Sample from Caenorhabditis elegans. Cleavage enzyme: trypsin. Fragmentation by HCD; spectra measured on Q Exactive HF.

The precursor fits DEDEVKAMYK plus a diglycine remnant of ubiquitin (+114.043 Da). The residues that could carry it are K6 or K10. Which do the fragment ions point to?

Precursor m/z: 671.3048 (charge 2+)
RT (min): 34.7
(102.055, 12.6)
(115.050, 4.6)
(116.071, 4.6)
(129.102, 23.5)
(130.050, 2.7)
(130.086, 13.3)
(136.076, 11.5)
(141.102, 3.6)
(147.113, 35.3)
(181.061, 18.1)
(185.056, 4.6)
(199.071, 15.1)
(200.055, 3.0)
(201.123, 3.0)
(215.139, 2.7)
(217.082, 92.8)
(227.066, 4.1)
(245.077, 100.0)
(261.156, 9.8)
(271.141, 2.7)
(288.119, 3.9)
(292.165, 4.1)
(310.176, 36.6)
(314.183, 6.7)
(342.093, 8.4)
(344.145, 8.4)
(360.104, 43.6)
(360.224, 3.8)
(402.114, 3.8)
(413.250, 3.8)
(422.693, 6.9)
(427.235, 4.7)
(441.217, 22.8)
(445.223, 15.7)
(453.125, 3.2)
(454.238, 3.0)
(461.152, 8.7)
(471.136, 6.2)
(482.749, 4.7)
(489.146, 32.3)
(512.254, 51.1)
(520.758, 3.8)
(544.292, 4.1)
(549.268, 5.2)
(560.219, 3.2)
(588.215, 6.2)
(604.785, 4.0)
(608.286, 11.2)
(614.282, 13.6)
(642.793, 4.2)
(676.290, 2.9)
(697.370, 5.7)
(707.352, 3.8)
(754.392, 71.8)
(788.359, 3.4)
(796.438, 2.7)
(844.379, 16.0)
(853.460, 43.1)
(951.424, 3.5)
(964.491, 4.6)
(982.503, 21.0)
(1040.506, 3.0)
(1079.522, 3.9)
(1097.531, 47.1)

So it is K6: DEDEVK(+114.04)AMYK. The evidence from y1 at 147.113, y2 at 310.176 and y4 at 512.254 fits K6 and not K10.

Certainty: high
Explained peaks: y1 147.113 | y2 310.176 | y3 441.217 | y4 512.254 | y5 754.392 | y6 853.460 | y6++ 427.235 | y7 982.503 | y8 1097.531 | y8++ 549.268 | b2 245.077 | b3 360.104 | b4 489.146 | b5 588.215 | y1-H2O 129.102 | y1-NH3 130.086 | y2-H2O 292.165 | y7-H2O 964.491 | y7-H2O++ 482.749 | y8-H2O 1079.522 | y9-H2O++ 604.785 | b2-H2O 227.066 | b3-H2O 342.093 | b4-H2O 471.136 | a2 217.082 | a4 461.152 | a5 560.219 | internal K(+114.04)A 314.183 | internal DEV 344.145 | internal VK(+114.04)A 413.250 | internal K(+114.04)AM 445.223 | internal VK(+114.04)AM 544.292 | internal K(+114.04)AMY 608.286 | imm. E 102.055 | imm. Y 136.076